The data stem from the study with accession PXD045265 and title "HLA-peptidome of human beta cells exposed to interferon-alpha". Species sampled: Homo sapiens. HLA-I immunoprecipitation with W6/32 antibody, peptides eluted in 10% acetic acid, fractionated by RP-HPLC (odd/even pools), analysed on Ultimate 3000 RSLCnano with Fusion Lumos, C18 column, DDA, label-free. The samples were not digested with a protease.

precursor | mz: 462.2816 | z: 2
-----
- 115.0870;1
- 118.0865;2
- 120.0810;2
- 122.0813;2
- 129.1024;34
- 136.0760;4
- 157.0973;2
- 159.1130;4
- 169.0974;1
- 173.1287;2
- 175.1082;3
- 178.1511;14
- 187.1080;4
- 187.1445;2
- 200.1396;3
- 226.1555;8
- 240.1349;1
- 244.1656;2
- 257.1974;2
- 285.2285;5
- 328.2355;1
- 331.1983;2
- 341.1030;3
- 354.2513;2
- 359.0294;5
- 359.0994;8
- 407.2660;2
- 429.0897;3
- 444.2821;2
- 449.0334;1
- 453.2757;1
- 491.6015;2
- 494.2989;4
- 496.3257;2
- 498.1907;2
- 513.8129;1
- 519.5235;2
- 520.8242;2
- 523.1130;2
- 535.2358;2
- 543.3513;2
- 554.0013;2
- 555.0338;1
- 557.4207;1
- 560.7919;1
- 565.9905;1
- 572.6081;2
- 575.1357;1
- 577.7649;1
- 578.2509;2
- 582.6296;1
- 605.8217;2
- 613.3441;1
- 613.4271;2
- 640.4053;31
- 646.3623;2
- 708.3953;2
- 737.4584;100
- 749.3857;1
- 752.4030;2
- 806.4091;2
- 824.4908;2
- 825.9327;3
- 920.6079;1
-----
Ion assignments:
  244.1656 y2
  331.1983 y3
  444.2821 y4
  543.3513 y5
  640.4053 y6
  737.4584 y7
  824.4908 y8
  187.1080 b2
  129.1024 y1-H2O
  226.1555 y2-H2O
  169.0974 b2-H2O
  159.1130 a2
  453.2757 p-H2O++
  407.2660 internal PPVL
  494.2989 internal PPVLS
Match: VSPPVLSPK 99%
Monoisotopic mass: 922.5488 Da
Precursor error: -0.1 ppm
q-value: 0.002
Organism: Homo sapiens
Observed mass: 922.549 Da
Order not fixed by the main ion series: P8-K9